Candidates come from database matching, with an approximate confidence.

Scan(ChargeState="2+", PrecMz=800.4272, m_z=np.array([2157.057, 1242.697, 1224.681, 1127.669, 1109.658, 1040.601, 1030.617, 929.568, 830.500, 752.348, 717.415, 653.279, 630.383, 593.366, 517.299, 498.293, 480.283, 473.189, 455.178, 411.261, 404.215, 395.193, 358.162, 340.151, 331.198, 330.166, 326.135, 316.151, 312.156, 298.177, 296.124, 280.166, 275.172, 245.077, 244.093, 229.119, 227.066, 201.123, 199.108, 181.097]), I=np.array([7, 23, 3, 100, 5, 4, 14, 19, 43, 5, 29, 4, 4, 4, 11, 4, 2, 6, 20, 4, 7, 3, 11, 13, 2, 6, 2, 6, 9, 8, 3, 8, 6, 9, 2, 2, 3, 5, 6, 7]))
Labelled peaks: 275.172 y3 +GAK | 404.215 y4 +E | 517.299 y5 +I | 630.383 y6 +I | 717.415 y7 +S | 830.500 y8 +I | 929.568 y9 +V | 1030.617 y10 +T | 1127.669 y11 +P | 1242.697 y12 +D | 245.077 b2 +[Formyl]-ES | 358.162 b3 +L | 473.189 b4 +D | 201.123 y2-NH3 | 1109.658 y11-H2O | 1224.681 y12-H2O | 227.066 b2-H2O | 340.151 b3-H2O | 455.178 b4-H2O | 653.279 b6-H2O | 752.348 b7-H2O | 330.166 a3 | 181.097 PT-H2O internal | 199.108 PT internal | 229.119 LD internal | 280.166 PTV-H2O internal | 298.177 PTV internal | 316.151 SLD internal | 411.261 PTVI internal | 498.293 PTVIS internal
Likeliest peptide: [Formyl]-ESLDPTVISIIEGAK
Probability correct: 75%
Competing matches: ES[Formyl]LDPTVISIIEGAK [10%]
Taxon: Saccharomyces cerevisiae | Observed mass: 1598.840 Da

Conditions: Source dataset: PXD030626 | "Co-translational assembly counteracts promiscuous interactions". Source species: Saccharomyces cerevisiae. Sample conditions: material: affinity pull-down eluate. The protein sample was treated with trypsin for digestion. Data acquired on Orbitrap Fusion Lumos. Charge deconvolution was applied to those fragments whose charge was readable.